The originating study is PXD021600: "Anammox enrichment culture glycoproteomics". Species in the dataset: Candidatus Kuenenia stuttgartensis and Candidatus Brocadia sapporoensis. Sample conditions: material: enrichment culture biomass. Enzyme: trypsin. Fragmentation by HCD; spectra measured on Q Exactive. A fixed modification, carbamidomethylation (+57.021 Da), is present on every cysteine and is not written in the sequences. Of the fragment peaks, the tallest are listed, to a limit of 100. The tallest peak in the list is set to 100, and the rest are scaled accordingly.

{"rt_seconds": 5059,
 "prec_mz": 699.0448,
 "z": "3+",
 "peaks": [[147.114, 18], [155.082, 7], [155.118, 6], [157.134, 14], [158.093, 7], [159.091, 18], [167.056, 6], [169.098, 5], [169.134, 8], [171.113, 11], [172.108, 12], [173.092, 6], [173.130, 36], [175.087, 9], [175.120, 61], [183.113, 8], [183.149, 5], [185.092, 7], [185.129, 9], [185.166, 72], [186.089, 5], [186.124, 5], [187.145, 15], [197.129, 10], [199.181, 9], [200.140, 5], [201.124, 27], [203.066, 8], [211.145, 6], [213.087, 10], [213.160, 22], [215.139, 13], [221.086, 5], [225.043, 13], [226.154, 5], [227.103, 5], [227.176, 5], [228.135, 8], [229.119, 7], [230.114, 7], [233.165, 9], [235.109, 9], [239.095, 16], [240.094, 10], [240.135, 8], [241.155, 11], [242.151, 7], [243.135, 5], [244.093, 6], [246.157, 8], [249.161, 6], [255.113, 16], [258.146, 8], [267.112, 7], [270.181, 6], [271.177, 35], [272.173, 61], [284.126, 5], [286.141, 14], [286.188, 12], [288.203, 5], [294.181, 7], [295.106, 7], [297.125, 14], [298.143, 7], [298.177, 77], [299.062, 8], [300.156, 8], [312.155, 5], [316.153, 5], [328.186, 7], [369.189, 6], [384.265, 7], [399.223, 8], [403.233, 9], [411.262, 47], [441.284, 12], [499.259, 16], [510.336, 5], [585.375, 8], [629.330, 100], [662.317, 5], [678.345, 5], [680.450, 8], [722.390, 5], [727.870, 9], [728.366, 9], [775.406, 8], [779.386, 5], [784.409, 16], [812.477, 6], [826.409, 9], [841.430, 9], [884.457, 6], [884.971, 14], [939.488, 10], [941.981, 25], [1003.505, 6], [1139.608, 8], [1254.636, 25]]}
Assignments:
  158.093 y1-NH3
  175.120 y1
  185.166 a2
  213.160 b2
  298.143 int DSI-H2O
  316.153 int DSI
  328.186 b3
  369.189 int DRP
  403.233 y3
  499.259 y8^2
  629.330 y5
  727.870 y12^2
  728.366 y12^2 13C
  775.406 y13-H2O^2
  784.409 y13^2
  941.981 y16^2
Candidate: LVDSILTQLDRPDPEIDR (tentative) or LVDSLLTQLDRPDPEIDR (tentative)
The I/L forms fit the peaks equally well.
Precursor neutral mass: 2094.113 Da